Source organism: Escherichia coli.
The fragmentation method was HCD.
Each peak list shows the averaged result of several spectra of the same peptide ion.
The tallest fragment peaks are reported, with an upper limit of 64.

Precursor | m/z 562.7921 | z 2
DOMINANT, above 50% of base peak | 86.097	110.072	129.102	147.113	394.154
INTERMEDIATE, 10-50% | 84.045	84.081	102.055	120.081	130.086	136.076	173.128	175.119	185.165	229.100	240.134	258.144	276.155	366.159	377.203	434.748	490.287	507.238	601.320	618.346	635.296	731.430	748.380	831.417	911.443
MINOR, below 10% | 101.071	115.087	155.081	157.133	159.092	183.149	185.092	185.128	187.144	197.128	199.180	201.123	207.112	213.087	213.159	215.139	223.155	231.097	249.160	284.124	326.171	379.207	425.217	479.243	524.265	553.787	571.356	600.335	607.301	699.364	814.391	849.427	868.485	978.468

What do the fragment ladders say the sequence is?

The precursor ion (m/z 562.7921, charge 2+) has a neutral mass of 1123.570 Da.

With water plus a proton (19.018) as the starting point, the y ladder from the C-terminus reads:
y1 147.113: +128.095 = K
y2 276.155: +129.042 = E
y3 377.203: +101.048 = T
y4 490.287: +113.084 = L/I
y5 618.346: +128.059 = Q
y6 731.430: +113.084 = L/I
y7 868.485: +137.055 = H
From the last y ion to the intact peptide (MH+): 256.09 = an open gap

b series, read from the N-terminus, beginning at a proton (1.007):
b(n) 394.154: +393.147 = an open gap
b(n) 507.238: +113.084 = L/I
b(n) 635.296: +128.058 = Q
b(n) 748.380: +113.084 = L/I
b(n) 849.427: +101.047 = T
b(n) 978.468: +129.041 = E
Difference between MH+ less water and the last b ion: 128.10 = K

So far the sequence reads <gap 256.09>HLQLTEK, with masses in place of the unread parts. L stands for leucine or isoleucine, which have the same mass.

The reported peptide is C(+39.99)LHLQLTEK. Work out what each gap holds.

The gap of 256.09 is C(+39.99)L, calculated 256.088.
Calculated mass 1123.570 Da; observed 1123.570 Da.

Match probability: 99%
Ion assignments: 147.113 [y1], 276.155 [y2], 377.203 [y3], 490.287 [y4], 618.346 [y5], 731.430 [y6], 868.485 [y7], 434.748 [y7++], 394.154 [b3], 507.238 [b4], 635.296 [b5], 748.380 [b6], 849.427 [b7], 425.217 [b7++], 978.468 [b8], 129.102 [y1-H2O], 130.086 [y1-NH3], 258.144 [y2-H2O], 600.335 [y5-H2O], 601.320 [y5-NH3], 831.417 [b7-H2O], 229.100 [a2], 366.159 [a3], 479.243 [a4], 607.301 [a5], 553.787 [precursor-H2O++], 187.144 [LT-CO internal], 197.128 [LT-H2O internal], 213.087 [TE-H2O internal], 215.139 [LT internal], 231.097 [TE internal], 379.207 [HLQ internal], 84.045 [imm E-H2O], 84.081 [imm K-NH3], 86.097 [imm L/I], 101.071 [imm Q], 102.055 [imm E], 110.072 [imm H]